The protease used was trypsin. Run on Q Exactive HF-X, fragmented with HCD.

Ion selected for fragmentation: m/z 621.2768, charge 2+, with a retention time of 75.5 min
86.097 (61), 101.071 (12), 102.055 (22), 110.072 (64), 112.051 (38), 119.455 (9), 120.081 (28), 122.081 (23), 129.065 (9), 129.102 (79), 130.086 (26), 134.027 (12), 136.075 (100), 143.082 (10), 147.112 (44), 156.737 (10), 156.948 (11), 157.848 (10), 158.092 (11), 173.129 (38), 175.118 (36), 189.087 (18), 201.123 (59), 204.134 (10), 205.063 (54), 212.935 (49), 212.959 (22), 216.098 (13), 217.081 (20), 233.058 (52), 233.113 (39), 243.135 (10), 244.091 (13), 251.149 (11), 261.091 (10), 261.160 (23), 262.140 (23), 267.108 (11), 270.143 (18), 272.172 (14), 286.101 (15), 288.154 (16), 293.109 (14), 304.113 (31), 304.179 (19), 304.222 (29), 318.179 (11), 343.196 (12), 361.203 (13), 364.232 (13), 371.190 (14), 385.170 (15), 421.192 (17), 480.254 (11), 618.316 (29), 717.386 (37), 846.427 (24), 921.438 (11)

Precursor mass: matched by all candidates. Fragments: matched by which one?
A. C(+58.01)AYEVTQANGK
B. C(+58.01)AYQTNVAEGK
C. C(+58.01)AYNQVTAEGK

A, i.e. C(+58.01)AYEVTQANGK. Series b and y, matched ions: 7 for A, 4 for B and 4 for C.

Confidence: 0.99
Explained peaks: 147.112 y1; 204.134 y2; 318.179 y3; 618.316 y6; 717.386 y7; 846.427 y8; 233.058 b2; 129.102 y1-H2O; 130.086 y1-NH3; 134.027 a1; 205.063 a2; 101.071 imm. Q; 102.055 imm. E; 136.075 imm. Y